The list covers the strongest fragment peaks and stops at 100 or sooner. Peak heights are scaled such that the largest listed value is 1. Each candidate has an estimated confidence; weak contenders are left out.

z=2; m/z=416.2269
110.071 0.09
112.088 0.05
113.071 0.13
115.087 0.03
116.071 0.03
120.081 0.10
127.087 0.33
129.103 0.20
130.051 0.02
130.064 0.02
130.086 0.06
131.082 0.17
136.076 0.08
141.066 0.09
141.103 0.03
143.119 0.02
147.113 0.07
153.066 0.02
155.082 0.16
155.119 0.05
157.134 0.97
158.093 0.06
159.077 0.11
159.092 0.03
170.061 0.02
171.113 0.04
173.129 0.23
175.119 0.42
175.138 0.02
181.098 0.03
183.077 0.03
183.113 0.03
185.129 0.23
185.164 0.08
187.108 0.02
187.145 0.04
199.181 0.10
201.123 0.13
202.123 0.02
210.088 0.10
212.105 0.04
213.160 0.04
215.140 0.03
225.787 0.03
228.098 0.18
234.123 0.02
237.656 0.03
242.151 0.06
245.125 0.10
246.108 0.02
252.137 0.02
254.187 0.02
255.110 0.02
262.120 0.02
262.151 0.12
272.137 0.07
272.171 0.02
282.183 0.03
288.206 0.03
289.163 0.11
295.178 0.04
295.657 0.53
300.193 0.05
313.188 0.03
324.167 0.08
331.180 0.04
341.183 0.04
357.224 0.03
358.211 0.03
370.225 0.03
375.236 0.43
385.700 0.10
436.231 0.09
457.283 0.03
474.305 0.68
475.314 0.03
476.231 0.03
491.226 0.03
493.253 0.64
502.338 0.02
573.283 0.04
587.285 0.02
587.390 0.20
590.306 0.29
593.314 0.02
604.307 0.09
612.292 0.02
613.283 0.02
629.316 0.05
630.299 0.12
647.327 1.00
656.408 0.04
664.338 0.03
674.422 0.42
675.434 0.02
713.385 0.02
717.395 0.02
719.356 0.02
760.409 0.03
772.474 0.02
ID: ALGPGFNR
Probability correct: 0.99
Other candidates: none
PTMs: none | Molecular formula: C37H58N12O10 | Share of listed intensity explained: 51% | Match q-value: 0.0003
Marked peaks:
112.09 → imm(R-NH3)
120.08 → imm(F)
127.09 → GP-CO internal
143.12 → LG-CO internal
155.08 → GP internal
157.13 → a2+
158.09 → y1-NH3+
171.11 → LG internal
175.12 → y1+
185.13 → b2+
212.11 → GPG internal
234.12 → FN-CO internal
242.15 → b3+
262.12 → FN internal
272.14 → y2-NH3+
289.16 → y2+
295.66 → y5++
324.17 → y6++
436.23 → y3+
476.23 → y4-NH3+
493.25 → y4+
573.28 → y5-NH3+
590.31 → y5+
630.30 → y6-NH3+
647.33 → y6+
760.41 → y7+

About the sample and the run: Protein digestion was performed with trypsin. Method used for fragmentation: HCD.